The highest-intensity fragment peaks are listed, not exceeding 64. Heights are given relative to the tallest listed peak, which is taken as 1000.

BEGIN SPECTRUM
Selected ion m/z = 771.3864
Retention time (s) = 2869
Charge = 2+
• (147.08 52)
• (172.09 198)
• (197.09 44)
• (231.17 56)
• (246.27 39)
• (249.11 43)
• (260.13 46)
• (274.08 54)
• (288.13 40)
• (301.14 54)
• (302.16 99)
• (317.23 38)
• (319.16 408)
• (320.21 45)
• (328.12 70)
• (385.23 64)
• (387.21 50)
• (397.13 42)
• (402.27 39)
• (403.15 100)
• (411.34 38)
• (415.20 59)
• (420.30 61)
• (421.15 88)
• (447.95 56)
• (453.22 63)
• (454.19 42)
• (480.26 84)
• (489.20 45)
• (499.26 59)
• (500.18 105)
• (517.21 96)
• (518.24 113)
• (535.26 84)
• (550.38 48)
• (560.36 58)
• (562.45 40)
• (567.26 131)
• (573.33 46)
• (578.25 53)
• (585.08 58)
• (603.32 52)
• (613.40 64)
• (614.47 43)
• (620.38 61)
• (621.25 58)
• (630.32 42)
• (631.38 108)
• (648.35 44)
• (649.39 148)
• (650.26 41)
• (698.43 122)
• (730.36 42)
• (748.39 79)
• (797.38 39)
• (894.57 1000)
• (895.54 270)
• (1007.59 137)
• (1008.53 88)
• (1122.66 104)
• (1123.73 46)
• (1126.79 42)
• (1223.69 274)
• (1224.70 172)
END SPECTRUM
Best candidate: NGFTDIPVMSYAVK 99%
PTMs: none | Formula: C70H108N16O21S | Theoretical neutral mass: 1540.7596 Da | Matched intensity: 69% | Bond coverage: 12 of 13 | Protein match: Delta-aminolevulinic acid dehydratase (Ccel_1279, B8I0R0) | Location: 179-192 | Species: Ruminiclostridium cellulolyticum
Assignments: y1 at 147.08, y2 at 246.27, y3 at 317.23, y4 at 480.26, y5 at 567.26, y6 at 698.43, y7 at 797.38, y8 at 894.57, y8(2+) at 447.95, y9 at 1007.59, y10 at 1122.66, y11 at 1223.69, b2 at 172.09, b3 at 319.16, b4 at 420.30, b5 at 535.26, b6 at 648.35, y5-NH3 at 550.38, b3-H2O at 301.14, b3-NH3 at 302.16, b4-H2O at 402.27, b4-NH3 at 403.15, b5-H2O at 517.21, b5-NH3 at 518.24, b6-H2O at 630.32, b6-NH3 at 631.38, a6 at 620.38, y8 isotope at 895.54, y9 isotope at 1008.53, y10 isotope at 1123.73, y11 isotope at 1224.70

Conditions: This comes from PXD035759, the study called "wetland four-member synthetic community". The protease here was trypsin. Data were collected with HCD fragmentation on LTQ Orbitrap Elite. Fragments were measured at unit resolution, so match them within 0.5 m/z.